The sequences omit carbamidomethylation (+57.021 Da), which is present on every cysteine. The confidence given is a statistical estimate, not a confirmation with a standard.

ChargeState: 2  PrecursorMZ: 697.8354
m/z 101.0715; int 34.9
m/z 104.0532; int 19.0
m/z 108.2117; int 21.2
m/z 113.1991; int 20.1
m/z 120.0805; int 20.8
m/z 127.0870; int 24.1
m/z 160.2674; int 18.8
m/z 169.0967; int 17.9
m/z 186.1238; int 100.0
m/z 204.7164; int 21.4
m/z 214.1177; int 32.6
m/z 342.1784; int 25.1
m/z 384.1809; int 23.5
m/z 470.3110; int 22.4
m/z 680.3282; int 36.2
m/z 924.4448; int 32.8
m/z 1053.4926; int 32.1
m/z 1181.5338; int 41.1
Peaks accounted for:
ion	m/z
Imm-Q	101.0715
Imm-M	104.0532
Imm-F	120.0805
a2	186.1238
b2	214.1177
b3	342.1784
y6	680.3282
y8	924.4448
y9	1053.4926
y10	1181.5338
Match: NVQEMLDFAAEK (confidence 90%)
PTMs: none; Precursor mass error: +1.1 ppm; Share of listed intensity explained: 69%; Backbone bonds with an ion: 4 of 11; Organism: Physcomitrium patens; Order not shown by the fragments: N1-V2, M5-L6, D7-K12

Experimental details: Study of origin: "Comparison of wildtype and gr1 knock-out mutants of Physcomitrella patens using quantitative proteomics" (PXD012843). Biological source: Physcomitrium patens. 15N metabolic labelling of protonema, mill homogenisation, SDS extraction, FASP tryptic digestion; nanoLC C18 50 cm gradient on Q Exactive Plus, positive mode, top-12 HCD data-dependent acquisition. The sample: material: protonema; treatment: high light; time: 1 h; mixed genotypes: wild type background (plastid roGFP2 sensor line) and gr1 knockout. The peptides result from digestion with trypsin. The peptide ions were fragmented by HCD.